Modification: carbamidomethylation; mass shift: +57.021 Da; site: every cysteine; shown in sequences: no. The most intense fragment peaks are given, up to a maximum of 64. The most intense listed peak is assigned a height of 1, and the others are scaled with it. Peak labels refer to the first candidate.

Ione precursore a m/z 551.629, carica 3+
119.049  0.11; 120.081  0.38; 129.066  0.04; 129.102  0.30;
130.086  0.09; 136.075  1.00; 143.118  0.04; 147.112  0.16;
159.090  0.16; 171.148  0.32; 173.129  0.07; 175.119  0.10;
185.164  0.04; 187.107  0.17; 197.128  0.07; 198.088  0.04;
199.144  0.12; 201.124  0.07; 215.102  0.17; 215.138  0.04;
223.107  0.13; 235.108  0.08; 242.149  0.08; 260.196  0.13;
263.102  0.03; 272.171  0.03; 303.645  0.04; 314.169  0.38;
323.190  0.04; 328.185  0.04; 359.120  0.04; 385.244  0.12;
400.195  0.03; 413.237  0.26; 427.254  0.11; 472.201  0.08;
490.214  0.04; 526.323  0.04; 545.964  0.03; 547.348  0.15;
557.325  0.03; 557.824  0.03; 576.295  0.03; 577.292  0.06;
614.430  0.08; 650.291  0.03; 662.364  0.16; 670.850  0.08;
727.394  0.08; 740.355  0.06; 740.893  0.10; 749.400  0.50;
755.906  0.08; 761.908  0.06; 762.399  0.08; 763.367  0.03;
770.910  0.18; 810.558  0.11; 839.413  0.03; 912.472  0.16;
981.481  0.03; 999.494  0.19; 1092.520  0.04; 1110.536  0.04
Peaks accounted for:
147.11,y1 +K
260.20,y2 +I
547.35,y5 +SSI
662.36,y6 +D
749.40,y7 +S
999.49,y9 +SY
199.14,b2 +VV
314.17,b3 +D
413.24,b4 +V
526.32,b5 +I
129.10,y1-18
130.09,y1-17
981.48,y9-18
171.15,a2
385.24,a4
173.13,int(SI-28)
187.11,int(VD-28)
201.12,int(SI)
215.10,int(VD)
242.15,int(IQ)
328.19,int(DVI)
427.25,int(VDVI)
136.08,Y immonium
Best hit: VVDVIQSYSDSSIIK
Assignment confidence: confident, 99%
Intensity explained: 61%; Bond coverage: 10 of 14; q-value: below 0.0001; Protein match: HlyD family efflux transporter periplasmic adaptor subunit (IGS65_006445, A0AAX1K0S8); Species: Streptococcus mutans; Observed mass: 1651.865 Da; Order taken from the database: S7-Y8, S11-I13

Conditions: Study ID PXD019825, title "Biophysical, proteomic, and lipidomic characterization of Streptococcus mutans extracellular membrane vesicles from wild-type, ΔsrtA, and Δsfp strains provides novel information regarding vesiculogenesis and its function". In terms of species, the sample is from Streptococcus mutans serotype C. The sample: material: cytoplasmic membrane; medium: Terleckyj defined medium; genotype: srtA deletion. Enzymatic digestion was performed using trypsin. Measurements were performed with Q Exactive HF as the instrument.